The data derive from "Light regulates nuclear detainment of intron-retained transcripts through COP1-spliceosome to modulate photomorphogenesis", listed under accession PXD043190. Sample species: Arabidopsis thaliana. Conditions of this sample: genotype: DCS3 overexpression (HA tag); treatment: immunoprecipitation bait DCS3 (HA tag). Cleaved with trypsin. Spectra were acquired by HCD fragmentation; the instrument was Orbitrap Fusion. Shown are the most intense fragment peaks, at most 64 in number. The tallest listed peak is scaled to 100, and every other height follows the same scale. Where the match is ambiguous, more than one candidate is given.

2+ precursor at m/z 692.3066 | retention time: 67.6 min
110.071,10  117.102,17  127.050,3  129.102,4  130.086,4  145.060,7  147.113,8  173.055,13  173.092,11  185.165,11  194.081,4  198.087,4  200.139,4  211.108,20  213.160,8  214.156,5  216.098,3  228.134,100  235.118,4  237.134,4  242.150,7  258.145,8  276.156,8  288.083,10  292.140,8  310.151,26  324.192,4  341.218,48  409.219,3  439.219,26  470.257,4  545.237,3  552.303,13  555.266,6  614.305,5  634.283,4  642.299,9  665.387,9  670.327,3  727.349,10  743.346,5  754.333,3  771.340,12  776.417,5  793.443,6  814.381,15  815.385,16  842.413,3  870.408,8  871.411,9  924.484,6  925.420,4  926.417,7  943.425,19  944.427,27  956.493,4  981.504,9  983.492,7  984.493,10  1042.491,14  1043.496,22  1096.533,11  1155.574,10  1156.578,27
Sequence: DGDN[Deamidated]GMQLIYEK (secure)
Mods: deamidation on N4 | Chemical formula: C58H90N14O23S | Mass error: -2.7 ppm | Explained intensity: 20% | Backbone bonds with an ion: 10 of 11 | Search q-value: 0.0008 | Protein: Uridine/cytidine kinase UKL1, chloroplastic (UKL2, Q9LK34) | Location: 377-388 | Organism: Arabidopsis thaliana | Order taken from the database: D1-G2
Fragment annotation:
ion	m/z
y_1-H2O	129.102
y_1-NH3	130.086
a_2	145.060
y_1	147.113
b_2	173.055
y_2-H2O	258.145
y_2	276.156
b_3	288.083
y_3	439.219
y_4	552.303
y_5	665.387
y_6-NH3	776.417
y_6	793.443
y_7	924.484
y_8	981.504
y_9	1096.533